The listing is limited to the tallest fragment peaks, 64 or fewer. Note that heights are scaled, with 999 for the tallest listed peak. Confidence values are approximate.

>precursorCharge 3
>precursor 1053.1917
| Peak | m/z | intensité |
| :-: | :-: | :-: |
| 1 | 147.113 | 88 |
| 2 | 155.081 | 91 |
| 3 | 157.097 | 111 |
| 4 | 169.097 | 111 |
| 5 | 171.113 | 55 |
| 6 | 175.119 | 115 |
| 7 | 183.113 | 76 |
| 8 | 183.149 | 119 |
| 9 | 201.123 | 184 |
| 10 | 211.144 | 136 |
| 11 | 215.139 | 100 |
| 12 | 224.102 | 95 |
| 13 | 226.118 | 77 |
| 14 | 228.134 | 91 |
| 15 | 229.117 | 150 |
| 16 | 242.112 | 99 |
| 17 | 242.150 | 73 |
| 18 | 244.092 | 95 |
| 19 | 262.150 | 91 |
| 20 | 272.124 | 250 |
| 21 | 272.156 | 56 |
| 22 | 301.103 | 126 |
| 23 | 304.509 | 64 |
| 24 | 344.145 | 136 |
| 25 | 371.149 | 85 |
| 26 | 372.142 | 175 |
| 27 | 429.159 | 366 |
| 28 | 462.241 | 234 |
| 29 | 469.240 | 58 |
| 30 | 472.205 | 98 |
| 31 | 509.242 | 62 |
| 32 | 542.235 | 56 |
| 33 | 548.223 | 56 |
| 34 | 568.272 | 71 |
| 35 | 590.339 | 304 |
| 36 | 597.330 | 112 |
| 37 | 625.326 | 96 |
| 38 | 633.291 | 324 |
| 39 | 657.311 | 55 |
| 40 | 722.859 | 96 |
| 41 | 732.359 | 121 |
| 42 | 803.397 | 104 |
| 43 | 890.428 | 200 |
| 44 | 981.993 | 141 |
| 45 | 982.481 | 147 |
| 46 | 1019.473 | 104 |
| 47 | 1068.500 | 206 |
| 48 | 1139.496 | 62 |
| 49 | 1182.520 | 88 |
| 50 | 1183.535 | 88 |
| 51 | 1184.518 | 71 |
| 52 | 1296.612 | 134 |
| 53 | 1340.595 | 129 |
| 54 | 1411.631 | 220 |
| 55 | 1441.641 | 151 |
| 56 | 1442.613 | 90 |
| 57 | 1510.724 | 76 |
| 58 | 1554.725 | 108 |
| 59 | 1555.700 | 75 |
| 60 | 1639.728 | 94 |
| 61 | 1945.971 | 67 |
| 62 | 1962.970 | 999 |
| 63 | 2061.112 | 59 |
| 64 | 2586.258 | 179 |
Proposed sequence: GVDLDAPGSINGVPLLEVDLDSFEDKPW(+3.99)R
Estimated confidence: tentative, 40%
Precursor neutral mass: 3156.553 Da
Peaks accounted for: b(2) at 157.097; y(1) at 175.119; int(PGS-H2O) at 224.102; int(APG) at 226.118; int(PGS) at 242.112; b(3) at 272.124; int(DLD) at 344.145; y(3) at 462.241; int(PGSIN) at 469.240; y(4) at 590.339; y(16)++ at 981.993; y(8) at 1068.500; y(9) at 1183.535; y(10) at 1296.612; y(11) at 1411.631; y(12) at 1510.724; y(13) at 1639.728; y(16)-NH3 at 1945.971; y(16) at 1962.970

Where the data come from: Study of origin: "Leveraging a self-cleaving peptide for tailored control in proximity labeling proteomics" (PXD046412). Sampled organism(s): Homo sapiens. Conditions of this sample: material: cells; extract: streptavidin pull-down of biotinylated proteins. Proteins were subjected to digestion with trypsin. The spectra were recorded on Q Exactive HF. Charge deconvolution was applied to those fragments whose charge was readable.